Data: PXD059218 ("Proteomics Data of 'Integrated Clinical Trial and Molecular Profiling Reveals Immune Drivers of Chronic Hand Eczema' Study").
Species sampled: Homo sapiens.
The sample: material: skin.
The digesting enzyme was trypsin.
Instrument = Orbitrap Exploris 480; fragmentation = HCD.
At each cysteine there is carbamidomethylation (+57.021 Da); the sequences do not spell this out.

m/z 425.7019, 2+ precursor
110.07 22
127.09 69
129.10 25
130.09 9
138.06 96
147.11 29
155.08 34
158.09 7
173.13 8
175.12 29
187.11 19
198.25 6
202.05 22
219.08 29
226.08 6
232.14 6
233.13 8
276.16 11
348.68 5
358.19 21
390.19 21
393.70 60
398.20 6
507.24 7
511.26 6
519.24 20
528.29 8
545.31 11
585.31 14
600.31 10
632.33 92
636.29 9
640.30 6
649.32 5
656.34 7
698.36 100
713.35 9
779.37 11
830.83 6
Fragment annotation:
ion	m/z
y1 +K	147.11
y2 +E	276.16
y4 +EN	519.24
y5 +L	632.33
y6 +M(ox)	779.37
b2 +AM(ox)	219.08
y1-18	129.10
y1-17	130.09
b2-64	155.08
b6-64	640.30
precursor-64^2+	393.70
Call: AM(ox)LENEK (99%)
Elemental formula: C34H59N9O14S | Intensity explained: 38% | Bonds covered: 5 of 6 | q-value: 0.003 | Protein: Moesin (MSN, P26038) | Species: Homo sapiens | Observed mass: 849.389 Da